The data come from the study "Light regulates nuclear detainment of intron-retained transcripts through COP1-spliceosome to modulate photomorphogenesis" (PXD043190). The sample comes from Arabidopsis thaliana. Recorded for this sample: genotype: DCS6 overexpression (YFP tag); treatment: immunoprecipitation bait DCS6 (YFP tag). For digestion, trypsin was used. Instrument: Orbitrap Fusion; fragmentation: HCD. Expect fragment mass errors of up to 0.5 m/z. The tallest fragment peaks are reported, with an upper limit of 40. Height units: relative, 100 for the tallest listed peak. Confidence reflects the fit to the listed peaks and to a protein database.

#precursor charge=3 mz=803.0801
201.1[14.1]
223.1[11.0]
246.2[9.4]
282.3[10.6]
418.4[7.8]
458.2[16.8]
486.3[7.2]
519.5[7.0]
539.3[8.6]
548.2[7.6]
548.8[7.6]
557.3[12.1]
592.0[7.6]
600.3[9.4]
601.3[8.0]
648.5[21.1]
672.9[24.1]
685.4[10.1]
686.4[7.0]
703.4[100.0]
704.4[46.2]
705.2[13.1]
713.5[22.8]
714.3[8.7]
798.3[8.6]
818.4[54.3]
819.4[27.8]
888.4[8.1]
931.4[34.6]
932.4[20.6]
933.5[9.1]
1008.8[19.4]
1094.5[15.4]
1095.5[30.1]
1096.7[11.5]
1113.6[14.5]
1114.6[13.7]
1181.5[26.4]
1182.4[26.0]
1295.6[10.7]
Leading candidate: ISVGDKLPDSTLSYLDPSTGDVK (0.99)
Calculated monoisotopic mass: 2406.2166 Da | Precursor mass error: +0.8 ppm | Intensity explained: 61% | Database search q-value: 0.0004 | Species: Arabidopsis thaliana | Observed mass: 2406.218 Da | Specificity: one end was not made by the enzyme | Order taken from the database: I1-S2, V3-K6, P8-T11, P17-D21, V22-K23
Peak labels:
ion	m/z
y2	246.2
y7	703.4
y8	818.4
y9	931.4
y10	1094.5
y11	1181.5
b2	201.1
b6	600.3
b7	713.5
b11	1113.6
b11^2	557.3
b3-18	282.3
b13-18	1295.6
y7-18 or a7	685.4
y7 isotope	704.4
b7 isotope	714.3
y8 isotope	819.4
y9 isotope	932.4